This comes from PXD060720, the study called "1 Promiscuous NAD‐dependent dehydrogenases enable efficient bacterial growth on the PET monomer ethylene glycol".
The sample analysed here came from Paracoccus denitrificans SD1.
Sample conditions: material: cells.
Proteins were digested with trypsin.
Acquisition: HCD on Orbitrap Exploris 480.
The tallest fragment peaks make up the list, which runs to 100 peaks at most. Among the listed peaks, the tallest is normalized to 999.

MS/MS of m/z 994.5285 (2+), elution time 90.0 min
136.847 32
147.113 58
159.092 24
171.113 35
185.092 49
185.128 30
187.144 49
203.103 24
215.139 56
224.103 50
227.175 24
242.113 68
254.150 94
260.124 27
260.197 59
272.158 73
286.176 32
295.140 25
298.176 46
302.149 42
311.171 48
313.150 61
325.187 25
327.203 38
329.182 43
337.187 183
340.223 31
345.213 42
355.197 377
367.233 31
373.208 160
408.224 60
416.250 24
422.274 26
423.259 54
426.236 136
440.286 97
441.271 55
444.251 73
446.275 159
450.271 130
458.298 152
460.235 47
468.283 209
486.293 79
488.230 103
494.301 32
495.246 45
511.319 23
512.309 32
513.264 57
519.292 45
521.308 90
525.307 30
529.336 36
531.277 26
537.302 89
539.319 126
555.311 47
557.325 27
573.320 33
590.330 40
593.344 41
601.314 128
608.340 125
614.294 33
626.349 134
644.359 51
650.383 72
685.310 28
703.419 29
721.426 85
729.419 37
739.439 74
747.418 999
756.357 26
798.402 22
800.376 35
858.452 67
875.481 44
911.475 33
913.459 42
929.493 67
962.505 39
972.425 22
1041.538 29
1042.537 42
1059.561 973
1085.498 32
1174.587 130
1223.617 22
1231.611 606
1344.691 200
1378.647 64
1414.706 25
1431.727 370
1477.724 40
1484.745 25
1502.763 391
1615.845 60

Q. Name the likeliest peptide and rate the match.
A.
1. LGTTIASLGDPSQPGFWIK | 0.99

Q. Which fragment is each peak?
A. 747.418 y6, 1059.561 y9, 1231.611 y11, 1502.763 y14, 355.197 b4-H2O, 1431.727 y13, 468.283 b5-H2O, 1344.691 y12, 373.208 b4, 446.275 y3, 458.298 a5, 626.349 b7-H2O, 1174.587 y10, 601.314 PGFWI internal, 539.319 b6-H2O, 488.230 PGFW internal, 254.150 b3-H2O, 486.293 b5, 739.439 b8-H2O, 272.158 b3, 242.113 GTT-H2O internal, 929.493 b10, 858.452 y7-NH3, 313.150 PSQ internal, 1615.845 y15, 260.197 y2, 147.113 y1, 215.139 TI internal, 644.359 b7, 185.092 PS internal, 187.144 TI-CO internal, 875.481 y7, 329.182 ASLG internal, 302.149 PGF internal, 1042.537 y9-NH3, 345.213 a4, 593.344 y4, 962.505 y8, 529.336 a6, 171.113 b2, 614.294 PSQPGF internal, 911.475 b10-H2O, 286.176 TIA internal, 185.128 IA internal, 260.124 GTT internal, 557.325 b6, 1414.706 y13-NH3, 1484.745 y14-H2O, 295.140 PSQ-H2O internal, 203.103 TT internal, 159.092 imm(W), 1223.617 b13-H2O

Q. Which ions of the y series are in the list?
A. y1, y2, y3, y4, y6, y7, y8, y9, y10, y11, y12, y13, y14 and y15.

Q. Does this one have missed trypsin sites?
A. None present.

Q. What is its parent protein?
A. D-galactarate dehydratase (Pden_2255, A1B4A3), residues 88 to 106.

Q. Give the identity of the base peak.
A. Peak m/z 747.418 -> y6: the last 6 residues (PGFWIK), charge 1+.